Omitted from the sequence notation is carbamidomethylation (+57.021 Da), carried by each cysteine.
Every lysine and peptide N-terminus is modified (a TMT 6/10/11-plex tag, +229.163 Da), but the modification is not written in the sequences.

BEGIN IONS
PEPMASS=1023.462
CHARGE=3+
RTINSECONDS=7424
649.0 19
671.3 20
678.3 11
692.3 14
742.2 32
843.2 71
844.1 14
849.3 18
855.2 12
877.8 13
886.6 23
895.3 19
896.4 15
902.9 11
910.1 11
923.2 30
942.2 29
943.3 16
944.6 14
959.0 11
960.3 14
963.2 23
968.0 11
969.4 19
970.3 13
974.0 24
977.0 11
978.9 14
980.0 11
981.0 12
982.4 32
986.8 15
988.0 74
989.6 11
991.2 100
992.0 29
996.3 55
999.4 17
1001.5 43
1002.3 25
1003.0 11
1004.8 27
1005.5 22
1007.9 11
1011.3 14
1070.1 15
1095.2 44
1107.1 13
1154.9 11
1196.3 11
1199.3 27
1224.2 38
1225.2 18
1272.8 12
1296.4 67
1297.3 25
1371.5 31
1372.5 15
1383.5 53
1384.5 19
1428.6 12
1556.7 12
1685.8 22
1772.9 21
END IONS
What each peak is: y5 at 671.3, y6 +A at 742.2, y7 +L at 855.2, y8 +S at 942.2, y10 +EQ at 1199.3, y11 +P at 1296.4, y12 +S at 1383.5, y12++ at 692.3, y15++ +GQE at 849.3, y16++ +F at 923.2, b6 at 895.3, b7 +S at 982.4, b8 +I at 1095.2, b9 +E at 1224.2, b10 +F at 1371.5, b11 +G at 1428.6, b12 +Q at 1556.7, b13 +E at 1685.8, b13++ at 843.2, b14++ +S at 886.6, b21++ at 1272.8, b14-H2O++ at 877.8, b19-H2O++ at 1154.9, y8 M+1 at 943.3, b9 M+1 at 1225.2, y11 M+1 at 1297.3, b10 M+1 at 1372.5, y12 M+1 at 1384.5
Plausible peptides:
  SEQSSM(ox)SIEFGQESPEQSLAM(ox)DFSR	almost certain, 99%
PTMs: oxidation on M6 and oxidation on M21; Molecular formula: C124[13C]4H199N32[15N]O50S2; Theoretical neutral mass: 3067.3590 Da; Matched intensity: 49%; Cleavages seen: 15 of 24

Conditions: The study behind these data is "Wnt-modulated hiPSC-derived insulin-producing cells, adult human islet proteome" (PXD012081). Sampled organism(s): Homo sapiens. Sample details: run type: fraction series; material: hiPSC-derived pancreatic endocrine cells and adult pancreatic islets (mixed in TMT pool); extract: basic pH reversed-phase peptide fraction. Proteins were proteolysed with trypsin. MS2 spectra: CID, acquired on Orbitrap Fusion. Expect fragment mass errors of up to 0.5 m/z.